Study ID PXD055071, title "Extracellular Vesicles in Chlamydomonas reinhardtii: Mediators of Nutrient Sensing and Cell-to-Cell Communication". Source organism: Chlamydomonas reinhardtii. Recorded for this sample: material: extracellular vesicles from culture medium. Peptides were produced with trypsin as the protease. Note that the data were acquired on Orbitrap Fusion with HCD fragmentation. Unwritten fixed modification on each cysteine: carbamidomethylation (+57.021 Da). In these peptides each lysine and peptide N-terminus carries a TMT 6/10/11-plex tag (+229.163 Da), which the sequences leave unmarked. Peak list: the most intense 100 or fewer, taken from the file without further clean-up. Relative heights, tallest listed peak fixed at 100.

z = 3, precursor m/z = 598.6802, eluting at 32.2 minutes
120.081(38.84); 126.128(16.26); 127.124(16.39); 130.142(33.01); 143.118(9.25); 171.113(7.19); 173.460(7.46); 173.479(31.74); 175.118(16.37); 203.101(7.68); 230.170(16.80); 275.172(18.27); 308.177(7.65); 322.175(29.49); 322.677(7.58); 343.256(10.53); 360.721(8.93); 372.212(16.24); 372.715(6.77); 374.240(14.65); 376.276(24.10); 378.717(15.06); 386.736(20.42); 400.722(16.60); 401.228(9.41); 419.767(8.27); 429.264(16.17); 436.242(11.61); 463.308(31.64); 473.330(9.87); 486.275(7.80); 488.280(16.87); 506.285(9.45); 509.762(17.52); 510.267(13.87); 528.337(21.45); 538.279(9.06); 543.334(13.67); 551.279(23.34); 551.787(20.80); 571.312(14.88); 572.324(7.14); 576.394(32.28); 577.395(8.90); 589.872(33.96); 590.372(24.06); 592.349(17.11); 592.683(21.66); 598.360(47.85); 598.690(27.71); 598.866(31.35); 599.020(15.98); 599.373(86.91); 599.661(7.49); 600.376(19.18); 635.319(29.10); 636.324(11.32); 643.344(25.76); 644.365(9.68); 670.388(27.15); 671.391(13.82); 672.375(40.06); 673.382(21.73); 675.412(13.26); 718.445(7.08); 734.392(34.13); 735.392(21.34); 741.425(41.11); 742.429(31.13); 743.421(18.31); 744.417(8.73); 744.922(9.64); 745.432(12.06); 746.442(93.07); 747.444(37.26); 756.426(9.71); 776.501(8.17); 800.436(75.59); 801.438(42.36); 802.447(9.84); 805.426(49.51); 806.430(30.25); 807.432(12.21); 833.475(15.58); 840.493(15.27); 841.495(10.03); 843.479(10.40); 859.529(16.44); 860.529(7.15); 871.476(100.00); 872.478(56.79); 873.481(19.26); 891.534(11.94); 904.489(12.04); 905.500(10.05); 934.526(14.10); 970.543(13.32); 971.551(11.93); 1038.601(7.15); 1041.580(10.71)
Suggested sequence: EFHLFDTVLSK (99%)
Modifications: only the fixed ones
Formula: C79[13C]8H134N16[15N]2O22
Calculated monoisotopic mass: 1793.0129 Da
Precursor mass error: +3.3 ppm
Matched intensity: 21%
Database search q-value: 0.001
Observed mass: 1793.019 Da
Identified fragments: 120.081 imm. F, 126.128 reporter ion, 127.124 reporter ion, 130.142 reporter ion, 230.170 intact tag, 322.175 b_3++, 322.677 b_3++ isotope, 376.276 y_1, 378.717 b_4++, 463.308 y_2, 488.280 b_2-H2O, 506.285 b_2, 509.762 b_6++, 510.267 b_6++ isotope, 551.279 b_7-H2O++, 576.394 y_3, 577.395 y_3 isotope, 592.683 parent-H2O+++, 643.344 b_3, 756.426 b_4, 776.501 y_5, 891.534 y_6, 1038.601 y_7